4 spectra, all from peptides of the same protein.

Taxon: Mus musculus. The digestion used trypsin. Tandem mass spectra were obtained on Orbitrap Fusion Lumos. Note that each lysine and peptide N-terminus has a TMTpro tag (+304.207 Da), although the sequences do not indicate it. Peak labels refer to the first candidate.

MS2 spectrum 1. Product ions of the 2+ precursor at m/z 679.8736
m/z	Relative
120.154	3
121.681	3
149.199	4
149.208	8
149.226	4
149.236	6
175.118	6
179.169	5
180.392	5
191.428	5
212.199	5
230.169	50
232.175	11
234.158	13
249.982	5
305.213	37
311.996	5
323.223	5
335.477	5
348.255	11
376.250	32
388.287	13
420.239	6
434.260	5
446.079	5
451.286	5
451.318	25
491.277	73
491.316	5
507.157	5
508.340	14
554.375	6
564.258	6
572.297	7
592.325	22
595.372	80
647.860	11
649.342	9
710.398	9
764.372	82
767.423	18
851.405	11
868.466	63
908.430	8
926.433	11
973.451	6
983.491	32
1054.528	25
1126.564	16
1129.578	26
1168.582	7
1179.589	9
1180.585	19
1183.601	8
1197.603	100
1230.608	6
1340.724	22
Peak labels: 451.318 y_1 +K, 508.340 y_2 +G, 595.372 y_3 +S, 710.398 y_4 +D, 767.423 y_5 +G, 868.466 y_6 +T, 983.491 y_7 +D, 376.250 b_1 +A, 491.277 b_2 +D, 592.325 b_3 +T, 649.342 b_4 +G, 764.372 b_5 +D, 851.405 b_6 +S, 908.430 b_7 +G, 491.316 y_2-NH3, 348.255 a_1, 305.213 tag ion
Proposed peptides:
  ADTGDSGK (very high)

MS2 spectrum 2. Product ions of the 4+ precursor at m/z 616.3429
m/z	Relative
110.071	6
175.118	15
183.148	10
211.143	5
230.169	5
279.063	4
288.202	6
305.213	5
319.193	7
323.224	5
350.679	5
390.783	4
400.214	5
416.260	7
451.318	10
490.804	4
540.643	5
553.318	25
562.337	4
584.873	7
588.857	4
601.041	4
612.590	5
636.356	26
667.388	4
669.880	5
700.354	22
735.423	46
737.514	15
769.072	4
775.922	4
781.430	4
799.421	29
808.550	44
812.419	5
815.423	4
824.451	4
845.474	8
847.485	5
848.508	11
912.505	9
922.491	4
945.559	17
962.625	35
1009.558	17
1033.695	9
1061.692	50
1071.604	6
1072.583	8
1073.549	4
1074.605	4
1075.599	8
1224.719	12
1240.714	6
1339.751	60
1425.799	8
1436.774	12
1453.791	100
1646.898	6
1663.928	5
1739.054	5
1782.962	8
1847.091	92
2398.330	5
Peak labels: 175.118 y_1 +R, 288.202 y_2 +L, 416.260 y_3 +Q, 553.318 y_4 +H, 700.354 y_5 +M(ox), 350.679 y_5++, 799.421 y_6 +V, 400.214 y_6++, 912.505 y_7 +L, 1009.558 y_8 +P, 737.514 b_1 +K, 808.550 b_2 +A, 962.625 b_4 +PG, 1061.692 b_5 +V, 1224.719 b_6 +M(diox), 1339.751 b_7 +D, 1453.791 b_8 +N, 775.922 b_9++ +P, 1663.928 b_10 +L, 636.356 y_5-CH4SO, 735.423 y_6-CH4SO, 848.508 y_7-CH4SO, 945.559 y_8-CH4SO, 1436.774 b_8-NH3, 1646.898 b_10-NH3, 1033.695 a_5, 1425.799 a_8, 183.148 internal PL-CO, 211.143 internal PL, 279.063 internal M(diox)D, 110.071 Imm-H, 305.213 tag ion
Proposed peptides:
  KAPGVM(diox)DNPLVM(ox)HQLR (high)

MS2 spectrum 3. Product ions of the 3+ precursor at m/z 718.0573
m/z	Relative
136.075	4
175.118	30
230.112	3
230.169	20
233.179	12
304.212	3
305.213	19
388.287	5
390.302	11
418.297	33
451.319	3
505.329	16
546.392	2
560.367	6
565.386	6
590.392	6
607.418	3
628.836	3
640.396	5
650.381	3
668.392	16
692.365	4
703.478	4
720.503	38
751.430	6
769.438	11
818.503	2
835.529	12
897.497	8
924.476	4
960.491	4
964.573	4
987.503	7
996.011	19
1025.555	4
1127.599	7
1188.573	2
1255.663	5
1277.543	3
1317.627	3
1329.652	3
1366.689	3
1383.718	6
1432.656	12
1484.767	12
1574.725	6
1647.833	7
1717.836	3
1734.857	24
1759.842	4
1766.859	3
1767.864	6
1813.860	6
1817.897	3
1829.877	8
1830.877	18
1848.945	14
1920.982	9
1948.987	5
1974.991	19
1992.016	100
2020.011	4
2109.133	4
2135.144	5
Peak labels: 175.118 y_1 +R, 607.418 y_2 +K, 304.212 y_2++, 720.503 y_3 +L, 835.529 y_4 +D, 964.573 y_5 +E, 1127.599 y_6 +M(diox), 1255.663 y_7 +Q, 1383.718 y_8 +Q, 692.365 y_8++, 1484.767 y_9 +T, 1647.833 y_10 +Y, 1734.857 y_11 +S, 418.297 b_1 +L, 505.329 b_2 +S, 668.392 b_3 +Y, 769.438 b_4 +T, 897.497 b_5 +Q, 1025.555 b_6 +Q, 1317.627 b_8 +M(diox)E, 1432.656 b_9 +D, 590.392 y_2-NH3, 703.478 y_3-NH3, 818.503 y_4-NH3, 1366.689 y_8-NH3, 1717.836 y_11-NH3, 650.381 b_3-H2O, 751.430 b_4-H2O, 390.302 a_1, 640.396 a_3, 230.112 internal TQ, 546.392 internal LK, 136.075 Imm-Y, 305.213 tag ion
Proposed peptides:
  LSYTQQM(diox)EDLKR (high)

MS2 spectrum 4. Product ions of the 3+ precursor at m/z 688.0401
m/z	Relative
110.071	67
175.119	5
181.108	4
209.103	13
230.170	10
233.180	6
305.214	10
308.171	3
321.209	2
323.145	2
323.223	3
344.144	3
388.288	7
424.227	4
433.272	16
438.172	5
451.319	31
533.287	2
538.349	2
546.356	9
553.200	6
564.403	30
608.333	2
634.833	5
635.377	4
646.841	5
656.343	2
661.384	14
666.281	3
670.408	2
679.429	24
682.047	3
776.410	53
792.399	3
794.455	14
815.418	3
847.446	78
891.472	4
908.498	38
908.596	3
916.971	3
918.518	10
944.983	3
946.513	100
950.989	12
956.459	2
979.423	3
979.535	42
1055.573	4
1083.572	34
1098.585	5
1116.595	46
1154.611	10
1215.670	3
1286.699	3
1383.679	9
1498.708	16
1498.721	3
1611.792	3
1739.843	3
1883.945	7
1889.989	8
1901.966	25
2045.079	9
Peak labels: 451.319 y_1 +K, 564.403 y_2 +L, 679.429 y_3 +D, 794.455 y_4 +D, 908.498 y_5 +N, 979.535 y_6 +A, 1116.595 y_7 +H, 1215.670 y_8 +V, 608.333 y_8++, 1286.699 y_9 +A, 815.418 y_12++ +LDD, 433.272 b_1 +Q, 546.356 b_2 +L, 661.384 b_3 +D, 776.410 b_4 +D, 847.446 b_5 +A, 946.513 b_6 +V, 1083.572 b_7 +H, 1154.611 b_8 +A, 634.833 b_9++ +N, 1383.679 b_10 +D, 1498.708 b_11 +D, 1611.792 b_12 +L, 891.472 y_5-NH3, 1098.585 y_7-H2O, 533.287 b_7-H2O++, 918.518 a_6, 1055.573 a_7, 181.108 internal HA-CO, 209.103 internal HA, 308.171 internal AVH, 323.145 internal HAN, 344.144 internal LDD, 438.172 internal HAND, 110.071 Imm-H, 305.214 tag ion
Proposed peptides:
  QLDDAVHANDDLK (very high)

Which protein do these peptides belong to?
Myosin-6 (Myh6, Q02566).